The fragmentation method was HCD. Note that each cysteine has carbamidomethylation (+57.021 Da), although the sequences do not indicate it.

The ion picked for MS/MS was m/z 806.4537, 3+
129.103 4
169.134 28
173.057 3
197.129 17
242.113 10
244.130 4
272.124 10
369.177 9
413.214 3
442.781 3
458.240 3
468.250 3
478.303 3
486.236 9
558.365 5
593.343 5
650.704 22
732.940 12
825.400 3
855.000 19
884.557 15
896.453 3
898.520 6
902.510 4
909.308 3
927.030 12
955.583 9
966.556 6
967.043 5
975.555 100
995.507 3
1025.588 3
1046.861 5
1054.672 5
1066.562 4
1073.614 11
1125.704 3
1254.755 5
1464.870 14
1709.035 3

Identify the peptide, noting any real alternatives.
DGVPVPGSPFPLEAVAPTKPSKVK (99%)

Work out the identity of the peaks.
129.10 (y1-H2O), 169.13 (VP-CO internal), 173.06 (b2), 197.13 (VP internal), 242.11 (PGS internal), 244.13 (a3), 272.12 (b3), 369.18 (b4), 442.78 (y8²⁺), 468.25 (b5), 478.30 (y9²⁺), 486.24 (PGSPF internal), 558.37 (y5), 732.94 (y14²⁺), 855.00 (y16²⁺), 884.56 (y8), 898.52 (y17²⁺), 927.03 (y18²⁺), 955.58 (y9), 966.56 (y19-H2O²⁺), 967.04 (y19-NH3²⁺), 975.56 (y19²⁺), 1054.67 (y10), 1073.61 (y21²⁺), 1125.70 (y11), 1254.76 (y12), 1464.87 (y14)